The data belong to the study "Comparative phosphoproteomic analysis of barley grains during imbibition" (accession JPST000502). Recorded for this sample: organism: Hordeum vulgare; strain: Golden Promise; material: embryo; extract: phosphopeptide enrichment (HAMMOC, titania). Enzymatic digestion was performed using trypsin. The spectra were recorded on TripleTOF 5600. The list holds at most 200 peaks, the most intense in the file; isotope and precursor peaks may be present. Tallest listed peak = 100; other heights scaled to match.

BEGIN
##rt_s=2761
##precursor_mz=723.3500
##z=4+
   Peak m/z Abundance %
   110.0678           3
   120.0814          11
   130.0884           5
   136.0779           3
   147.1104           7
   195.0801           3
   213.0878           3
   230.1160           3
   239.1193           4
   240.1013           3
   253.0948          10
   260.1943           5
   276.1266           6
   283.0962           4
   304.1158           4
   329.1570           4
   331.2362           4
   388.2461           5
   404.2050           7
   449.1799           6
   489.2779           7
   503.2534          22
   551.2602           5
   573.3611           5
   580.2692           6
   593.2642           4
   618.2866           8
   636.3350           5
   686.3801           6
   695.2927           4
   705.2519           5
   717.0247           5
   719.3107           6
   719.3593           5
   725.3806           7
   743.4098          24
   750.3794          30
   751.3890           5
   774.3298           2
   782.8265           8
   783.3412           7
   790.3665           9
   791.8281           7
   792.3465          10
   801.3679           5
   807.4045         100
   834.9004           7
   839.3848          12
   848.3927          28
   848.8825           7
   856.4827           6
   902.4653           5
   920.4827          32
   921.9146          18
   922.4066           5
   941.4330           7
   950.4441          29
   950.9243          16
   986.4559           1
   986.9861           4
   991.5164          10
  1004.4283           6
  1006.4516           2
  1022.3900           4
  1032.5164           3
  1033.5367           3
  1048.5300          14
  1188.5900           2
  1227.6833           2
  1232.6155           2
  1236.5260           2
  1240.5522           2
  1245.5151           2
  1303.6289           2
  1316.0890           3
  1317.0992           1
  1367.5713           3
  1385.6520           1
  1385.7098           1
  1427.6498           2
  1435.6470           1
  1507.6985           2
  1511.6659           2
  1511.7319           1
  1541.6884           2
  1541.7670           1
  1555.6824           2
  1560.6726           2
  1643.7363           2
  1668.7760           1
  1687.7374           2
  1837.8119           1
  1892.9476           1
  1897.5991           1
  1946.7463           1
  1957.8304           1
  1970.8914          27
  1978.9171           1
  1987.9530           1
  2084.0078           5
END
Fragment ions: y1 147.11; y2 260.19; y3 331.24; y6 636.34; y7 750.38; y8 807.40; y8++ 404.21; y9 920.48; y10 991.52; y11 1048.53; b8 783.34; b13 1367.57; b16++ 791.83; b17++ 848.39; b18++ 921.91; b19++ 950.44; b20 1970.89; b21 2084.01; b24+++ 801.37; b27++ 1316.09; y1-NH3 130.09; y7-CH4SO 686.38; y8-NH3 790.37; y9-CH4SO 856.48; y9-H2O 902.47; y15-NH3++ 725.38; b2-H2O 213.09; b16-H2O++ 782.83; b17-H2O++ 839.38; b19-H2O++ 941.43; internal HD 253.09; internal DRG 329.16; F immonium 120.08; y7 iso1 751.39
Candidate sequences: {"ETAGTHDADRGQQGTGLFGALGNM[Oxidation]TGAIK": "probable"}
PTMs: oxidation on M24
Formula: C119H192N38O44S
Calculated monoisotopic mass: 2889.3675 Da
Observed mass: 2889.371 Da
Order not fixed by the main ion series: E1-A8, D9-Q13, G14-G16, T25-G26